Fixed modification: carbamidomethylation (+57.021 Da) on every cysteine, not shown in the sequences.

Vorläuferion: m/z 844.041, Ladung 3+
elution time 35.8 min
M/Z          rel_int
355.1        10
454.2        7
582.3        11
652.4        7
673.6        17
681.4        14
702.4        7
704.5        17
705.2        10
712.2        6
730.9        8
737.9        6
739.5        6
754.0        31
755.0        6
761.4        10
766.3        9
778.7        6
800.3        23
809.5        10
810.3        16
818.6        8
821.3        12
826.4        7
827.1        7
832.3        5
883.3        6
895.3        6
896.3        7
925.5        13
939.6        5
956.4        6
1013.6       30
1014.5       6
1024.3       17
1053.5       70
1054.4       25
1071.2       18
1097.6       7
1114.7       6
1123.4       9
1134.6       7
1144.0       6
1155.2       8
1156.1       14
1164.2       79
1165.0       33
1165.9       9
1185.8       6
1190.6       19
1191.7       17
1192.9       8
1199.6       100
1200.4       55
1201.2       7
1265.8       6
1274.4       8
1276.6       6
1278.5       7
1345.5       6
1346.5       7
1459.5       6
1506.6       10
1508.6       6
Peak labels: 652.4 y5+, 766.3 y6+ +N, 895.3 y7+ +E, 1024.3 y8+ +E, 1123.4 y9+ +V, 454.2 b4+, 582.3 b5+ +Q, 681.4 b6+ +V, 810.3 b7+ +E, 1053.5 b10+ +GGE, 1278.5 b12+ +PQ, 704.5 b13++ +E, 1506.6 b14+ +V, 754.0 b14++, 818.6 b15++ +E, 1013.6 b18++ +ENF, 1071.2 b19++ +D, 1164.2 b20++ +W, 1199.6 b21++ +A, 809.5 b15-H2O++, 1155.2 b20-H2O++, 1190.6 b21-H2O++, 1054.4 b10+ M+1
Ranked matches:
* NPELQVEGGEPQEVEENFDWAN | 99%
PTMs: none | Molecular formula: C109H156N28O42 | Explained intensity: 56% | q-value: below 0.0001 | Protein: Serine acetyltransferase (B2M23_19500, A0AAC9QXW5) | Protein's organism: Eubacterium limosum | Residues whose order the peaks leave open: N1-L4, G8-E10, P11-Q12

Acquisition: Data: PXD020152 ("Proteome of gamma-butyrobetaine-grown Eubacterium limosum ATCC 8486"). Sample source (organism): Eubacterium limosum. Experimental condition: strain: ATCC 8486; genome: CP019962.1; material: cells; treatment: gamma-butyrobetaine as growth substrate; dose: 50 mM; medium: defined anaerobic low salt medium. Peptides were produced with trypsin as the protease. Spectrometer: Orbitrap Fusion. MS2 resolution: low (0.5 m/z tolerance).